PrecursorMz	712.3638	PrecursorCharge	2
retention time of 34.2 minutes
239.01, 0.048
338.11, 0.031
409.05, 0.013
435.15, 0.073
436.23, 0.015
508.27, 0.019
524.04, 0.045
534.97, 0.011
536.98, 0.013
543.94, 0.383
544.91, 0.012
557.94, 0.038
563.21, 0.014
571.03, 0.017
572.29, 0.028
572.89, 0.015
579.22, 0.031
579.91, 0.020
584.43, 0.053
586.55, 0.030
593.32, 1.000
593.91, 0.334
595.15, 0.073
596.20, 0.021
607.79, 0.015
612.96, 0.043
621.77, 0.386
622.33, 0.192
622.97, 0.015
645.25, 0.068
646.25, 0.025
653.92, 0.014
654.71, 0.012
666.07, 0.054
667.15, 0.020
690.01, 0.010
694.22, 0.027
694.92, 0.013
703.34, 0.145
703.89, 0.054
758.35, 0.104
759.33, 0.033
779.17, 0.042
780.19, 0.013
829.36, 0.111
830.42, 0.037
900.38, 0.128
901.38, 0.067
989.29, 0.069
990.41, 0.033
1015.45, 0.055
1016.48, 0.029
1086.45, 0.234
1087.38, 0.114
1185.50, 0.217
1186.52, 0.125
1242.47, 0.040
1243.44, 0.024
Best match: DYRPILAADAVGY
Confidence in the match: 99%
Formula: C65H98N16O20 | Precursor mass error: -0.9 ppm | Explained intensity: 77% | Bonds covered: 9 of 12 | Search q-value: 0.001 | From protein: Isochorismatase (entB, Q9HMH5) | Residues: 149-161 | Taxon: Halobacterium salinarum | Cleavage: one end was not made by the enzyme | Residues whose order the peaks leave open: D1-R3, P4-I5
Explained peaks: [(593.32, "b11++"), (621.77, "b12++"), (543.94, "b10++"), (1086.45, "b10"), (1185.50, "b11"), (703.34, "prec-H2O++"), (900.38, "b8"), (1186.52, "b11 isotope"), (1087.38, "b10 isotope"), (829.36, "b7"), (758.35, "b6"), (435.15, "b3"), (989.29, "y10"), (645.25, "b5"), (901.38, "b8 isotope"), (1015.45, "b9"), (666.07, "y7"), (239.01, "y2"), (524.04, "y5"), (779.17, "y8"), (1242.47, "b12"), (830.42, "b7 isotope"), (990.41, "y10 isotope"), (759.33, "b6 isotope"), (338.11, "y3"), (1016.48, "b9 isotope"), (646.25, "b5 isotope"), (1243.44, "b12 isotope"), (667.15, "y7 isotope"), (436.23, "b3 isotope"), (780.19, "y8 isotope")]

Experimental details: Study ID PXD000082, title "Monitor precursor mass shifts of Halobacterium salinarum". Organisms in this study: Halobacterium salinarum and Homo sapiens. The study monitors systematic precursor mass shifts in high-resolution LC-MS/MS proteomics data, using tryptic digests of Halobacterium salinarum NRC-1 lysates, including a gas vesicle-depleted lysate, and human lung adenocarcinoma cell line lysates. This run is a gas vesicle-depleted lysate of H. salinarum NRC-1. Recorded for this sample: strain: NRC-1; material: gas vesicle-depleted cell lysate; medium: complex Halobacterium medium with trace metals (CM+). Digestion of the proteins employed trypsin. Acquisition: CID on LTQ Orbitrap. Low-resolution MS/MS; allow 0.5 m/z on fragment masses.